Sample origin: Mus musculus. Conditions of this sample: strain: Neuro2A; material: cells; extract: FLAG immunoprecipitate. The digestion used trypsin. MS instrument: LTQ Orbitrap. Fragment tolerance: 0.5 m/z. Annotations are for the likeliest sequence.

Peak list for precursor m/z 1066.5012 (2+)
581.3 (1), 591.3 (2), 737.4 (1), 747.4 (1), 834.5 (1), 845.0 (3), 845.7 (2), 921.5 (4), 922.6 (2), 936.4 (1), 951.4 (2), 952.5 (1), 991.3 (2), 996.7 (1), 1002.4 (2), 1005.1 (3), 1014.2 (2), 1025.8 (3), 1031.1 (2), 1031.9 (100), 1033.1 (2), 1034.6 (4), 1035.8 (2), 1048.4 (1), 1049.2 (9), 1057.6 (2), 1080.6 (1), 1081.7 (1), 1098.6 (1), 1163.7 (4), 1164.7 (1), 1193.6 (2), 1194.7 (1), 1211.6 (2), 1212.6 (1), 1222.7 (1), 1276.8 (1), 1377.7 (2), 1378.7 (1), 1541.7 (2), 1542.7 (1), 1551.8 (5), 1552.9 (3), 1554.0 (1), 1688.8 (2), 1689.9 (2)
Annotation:
y6	747.4
y8	921.5
y9	1034.6
y10	1163.7
y12	1377.7
y13	1551.8
y14++	845.0
b10	1211.6
b14	1541.7
parent-H2O++	1057.6
y8 isotope	922.6
y9 isotope	1035.8
y10 isotope	1164.7
b10 isotope	1212.6
y12 isotope	1378.7
b14 isotope	1542.7
y13 isotope	1552.9
Peptide call: ETNVHC(pam)TLELSSGVWEEK, 0.90
PTMs: propionamide on C6
Theoretical neutral mass: 2130.9892 Da
Precursor error: -0.6 ppm
Cleavages seen: 8 of 17